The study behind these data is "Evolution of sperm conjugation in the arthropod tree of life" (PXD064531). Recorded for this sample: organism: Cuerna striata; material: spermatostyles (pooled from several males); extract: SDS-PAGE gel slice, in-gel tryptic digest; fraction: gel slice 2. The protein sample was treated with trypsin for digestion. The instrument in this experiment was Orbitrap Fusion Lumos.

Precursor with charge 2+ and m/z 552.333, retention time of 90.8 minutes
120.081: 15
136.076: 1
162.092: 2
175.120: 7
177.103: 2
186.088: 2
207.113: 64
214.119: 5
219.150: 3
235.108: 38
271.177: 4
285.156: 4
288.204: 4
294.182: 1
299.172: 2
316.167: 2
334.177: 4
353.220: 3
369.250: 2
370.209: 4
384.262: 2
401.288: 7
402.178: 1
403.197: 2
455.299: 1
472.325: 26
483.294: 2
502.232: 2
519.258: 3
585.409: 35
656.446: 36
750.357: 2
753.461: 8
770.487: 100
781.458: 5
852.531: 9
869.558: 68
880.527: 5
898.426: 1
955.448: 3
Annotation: Imm-F at 120.081; int(NA) at 186.088; a2 at 207.113; int(VN) at 214.119; b2 at 235.108; y2-NH3 at 271.177; int(VNA) at 285.156; y2 at 288.204; int(NAL) at 299.172; b3-H2O at 316.167; b3 at 334.177; int(ALAI) at 369.250; int(NALA) at 370.209; y3-NH3 at 384.262; y3 at 401.288; y4-NH3 at 455.299; y4 at 472.325; b5-NH3 at 502.232; b5 at 519.258; y5 at 585.409; y6 at 656.446; y7-NH3 at 753.461; y7 at 770.487; y8-NH3 at 852.531; y8 at 869.558
Peptide: SFVNALAIVR(me) (prob. 40%); other (prob. 60%)
Measured neutral mass: 1102.651 Da